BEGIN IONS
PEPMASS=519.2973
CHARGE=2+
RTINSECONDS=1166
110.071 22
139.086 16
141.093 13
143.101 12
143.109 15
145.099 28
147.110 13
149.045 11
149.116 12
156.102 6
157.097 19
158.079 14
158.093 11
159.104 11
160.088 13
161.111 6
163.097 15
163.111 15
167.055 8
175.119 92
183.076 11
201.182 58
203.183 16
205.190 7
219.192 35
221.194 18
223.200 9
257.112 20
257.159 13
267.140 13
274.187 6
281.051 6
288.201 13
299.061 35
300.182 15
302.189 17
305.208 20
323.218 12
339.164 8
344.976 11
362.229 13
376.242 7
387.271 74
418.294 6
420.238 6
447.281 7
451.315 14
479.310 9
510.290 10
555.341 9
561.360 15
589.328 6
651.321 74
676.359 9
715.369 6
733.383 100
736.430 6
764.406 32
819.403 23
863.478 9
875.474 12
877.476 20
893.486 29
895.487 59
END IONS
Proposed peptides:
1. [+304.2054]-GSSDLVR (0.95)
Mods: an iTRAQ 8-plex tag on the N-terminus
Elemental formula: C36[13C]7H76N13[15N]O15
Calculated mass: 1036.5820 Da
Precursor neutral mass: 1036.580 Da
Fragment assignments:
y1-NH3	158.093
y1	175.119
y2-NH3	257.159
y2	274.187
b1	362.229
y3	387.271
precursor-H2O++	510.290
y5	589.328
b4	651.321
y6	676.359
b5	764.406
b6	863.478

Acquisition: The sample was taken from Penaeus vannamei. Recorded for this sample: material: hepatopancreas; treatment: white spot syndrome virus infection; time: 12 h post infection. The protein sample was treated with trypsin for digestion. Mass spectrometer used: Q Exactive HF.